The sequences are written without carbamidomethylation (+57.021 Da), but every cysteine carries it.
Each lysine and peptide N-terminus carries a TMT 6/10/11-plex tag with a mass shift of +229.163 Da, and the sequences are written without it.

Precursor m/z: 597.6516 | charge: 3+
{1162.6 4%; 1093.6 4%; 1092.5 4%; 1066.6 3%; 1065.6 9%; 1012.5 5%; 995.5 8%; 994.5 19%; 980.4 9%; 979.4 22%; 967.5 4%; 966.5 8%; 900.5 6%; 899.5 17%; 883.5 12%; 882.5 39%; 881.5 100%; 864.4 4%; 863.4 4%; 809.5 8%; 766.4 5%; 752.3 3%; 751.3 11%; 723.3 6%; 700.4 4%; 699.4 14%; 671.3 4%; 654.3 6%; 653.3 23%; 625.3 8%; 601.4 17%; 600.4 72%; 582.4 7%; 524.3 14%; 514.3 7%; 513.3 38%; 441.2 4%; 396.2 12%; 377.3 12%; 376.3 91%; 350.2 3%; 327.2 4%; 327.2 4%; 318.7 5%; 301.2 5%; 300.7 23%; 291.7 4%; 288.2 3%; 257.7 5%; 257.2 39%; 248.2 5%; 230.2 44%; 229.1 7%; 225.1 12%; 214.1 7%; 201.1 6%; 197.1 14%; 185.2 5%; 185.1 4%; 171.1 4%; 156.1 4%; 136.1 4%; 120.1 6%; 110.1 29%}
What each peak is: {"110.1": "imm. H", "257.2": "y2++", "350.2": "y3++", "376.3": "y1", "513.3": "y2", "699.4": "y3", "700.4": "y3 isotope", "751.3": "a4", "979.4": "b6", "980.4": "b6 isotope", "994.5": "y6-H2O", "1012.5": "y6", "1092.5": "b7"}
Peptide call: M[+15.9949]HHQEALWHK
Chance of being right: 90%
Mods: oxidation on M1 | Precursor mass error: -6.8 ppm | Bonds covered: 5 of 9 | Precursor neutral mass: 1789.933 Da | Order not fixed by the main ion series: M1-Q4, E5-A6

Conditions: The sample material stems from Mus musculus. Fragments were measured at unit resolution, so match them within 0.5 m/z.